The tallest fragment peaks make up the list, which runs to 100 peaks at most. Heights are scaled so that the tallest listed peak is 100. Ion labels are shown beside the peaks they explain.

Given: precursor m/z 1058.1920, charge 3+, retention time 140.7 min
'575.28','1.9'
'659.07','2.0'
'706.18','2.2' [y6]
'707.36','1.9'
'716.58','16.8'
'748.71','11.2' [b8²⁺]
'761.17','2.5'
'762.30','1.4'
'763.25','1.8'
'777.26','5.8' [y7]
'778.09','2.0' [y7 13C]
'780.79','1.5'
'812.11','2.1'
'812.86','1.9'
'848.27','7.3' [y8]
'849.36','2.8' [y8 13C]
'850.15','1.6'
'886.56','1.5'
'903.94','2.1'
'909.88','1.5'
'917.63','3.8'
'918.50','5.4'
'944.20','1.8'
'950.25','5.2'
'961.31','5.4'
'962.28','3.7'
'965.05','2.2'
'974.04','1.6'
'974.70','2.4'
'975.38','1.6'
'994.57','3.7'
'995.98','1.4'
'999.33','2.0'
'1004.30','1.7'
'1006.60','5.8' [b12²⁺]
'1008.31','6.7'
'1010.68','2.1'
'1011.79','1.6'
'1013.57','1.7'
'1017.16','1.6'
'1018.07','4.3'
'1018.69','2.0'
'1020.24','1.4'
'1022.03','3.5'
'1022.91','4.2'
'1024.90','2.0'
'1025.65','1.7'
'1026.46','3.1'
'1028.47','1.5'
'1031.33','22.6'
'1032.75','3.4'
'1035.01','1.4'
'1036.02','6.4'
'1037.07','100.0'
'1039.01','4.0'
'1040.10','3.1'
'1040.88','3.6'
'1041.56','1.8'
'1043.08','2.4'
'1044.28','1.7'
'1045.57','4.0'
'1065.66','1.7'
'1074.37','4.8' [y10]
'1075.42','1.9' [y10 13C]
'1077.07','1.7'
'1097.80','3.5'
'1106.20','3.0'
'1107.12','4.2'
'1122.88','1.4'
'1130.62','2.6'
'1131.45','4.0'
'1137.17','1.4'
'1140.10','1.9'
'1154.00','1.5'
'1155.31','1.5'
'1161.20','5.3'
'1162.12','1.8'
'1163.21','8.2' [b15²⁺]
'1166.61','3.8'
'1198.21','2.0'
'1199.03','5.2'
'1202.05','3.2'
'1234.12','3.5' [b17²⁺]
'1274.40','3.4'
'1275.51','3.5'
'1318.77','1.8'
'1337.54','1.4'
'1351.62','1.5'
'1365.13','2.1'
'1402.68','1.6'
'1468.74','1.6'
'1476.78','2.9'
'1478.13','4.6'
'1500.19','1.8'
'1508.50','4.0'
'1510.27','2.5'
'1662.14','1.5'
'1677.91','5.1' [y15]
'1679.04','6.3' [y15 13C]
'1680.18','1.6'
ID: [TMT6plex]-NEM[Oxidation]NC[Carbamidomethyl]K[TMT6plex]EDQFQLSLLAAMGNTQR, almost certain, 99%
Elemental formula: C126[13C]8H220N36[15N]2O44S3 | Intensity explained: 16% | Organism: Homo sapiens | Observed mass: 3171.554 Da | Stretches of unproven order: N1-D8, Q9-L12, M18-R23

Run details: Sample source (organism): Homo sapiens. Conditions of this sample: run type: fraction series; material: hiPSC-derived pancreatic endocrine cells and adult pancreatic islets (mixed in TMT pool); extract: basic pH reversed-phase peptide fraction. The digesting enzyme was trypsin. Measured on Orbitrap Fusion (CID). Fragment masses are of low resolution, good to about 0.5 m/z.